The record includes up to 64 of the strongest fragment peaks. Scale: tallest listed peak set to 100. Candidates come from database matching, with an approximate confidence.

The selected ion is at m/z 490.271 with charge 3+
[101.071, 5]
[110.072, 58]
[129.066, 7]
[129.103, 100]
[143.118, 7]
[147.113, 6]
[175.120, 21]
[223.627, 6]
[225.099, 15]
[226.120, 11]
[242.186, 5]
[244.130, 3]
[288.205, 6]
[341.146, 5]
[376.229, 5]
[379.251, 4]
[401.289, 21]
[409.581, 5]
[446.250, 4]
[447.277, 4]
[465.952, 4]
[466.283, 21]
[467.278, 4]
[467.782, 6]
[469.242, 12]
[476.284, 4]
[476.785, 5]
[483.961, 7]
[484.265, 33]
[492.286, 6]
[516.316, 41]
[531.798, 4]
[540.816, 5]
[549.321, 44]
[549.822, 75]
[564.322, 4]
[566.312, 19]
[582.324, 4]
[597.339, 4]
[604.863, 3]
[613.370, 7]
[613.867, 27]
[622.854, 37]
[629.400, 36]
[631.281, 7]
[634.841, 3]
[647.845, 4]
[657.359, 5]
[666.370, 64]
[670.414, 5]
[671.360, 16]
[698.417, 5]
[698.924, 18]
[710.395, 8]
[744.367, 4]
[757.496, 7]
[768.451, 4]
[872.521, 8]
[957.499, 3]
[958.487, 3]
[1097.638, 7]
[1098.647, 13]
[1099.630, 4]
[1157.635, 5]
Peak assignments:
y1 +R 175.120
y3 +RD 446.250
y3²⁺ 223.627
y10²⁺ 566.312
y11²⁺ +L 622.854
y12²⁺ +S 666.370
b2 +HS 225.099
b12²⁺ 647.845
y5-NH3 631.281
y6-NH3 744.367
y12-H2O²⁺ 657.359
p-H2O³⁺ 484.265
imm. H 110.072
Assignment: HSLGVTLLSDRDR [high, 90%]
Chemical formula: C61H105N21O21 | Theoretical neutral mass: 1467.7794 Da | Intensity explained: 31% | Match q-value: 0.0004 | Measured neutral mass: 1467.791 Da | Order taken from the database: G4-D10, R11-D12
Apparently also in the isolation window: AGLKPQDKLDIIR, charge 3, m/z 489.63; its peaks: b2 129.066, y2 288.205, y3 401.289, y4 516.316, y5 629.400, y6 757.496, y7 872.521, y9 1097.638

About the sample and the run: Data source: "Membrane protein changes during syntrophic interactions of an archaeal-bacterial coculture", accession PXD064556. Species listed for the study: Nitratidesulfovibrio vulgaris str. Hildenborough and Methanococcus maripaludis S2. Conditions of this sample: material: whole cells; medium: CCMA medium, anaerobic, 37 °C; time: stationary phase. The peptides come from proteins digested with trypsin. The mass spectrometer used was Orbitrap Exploris 480, with HCD as the fragmentation method.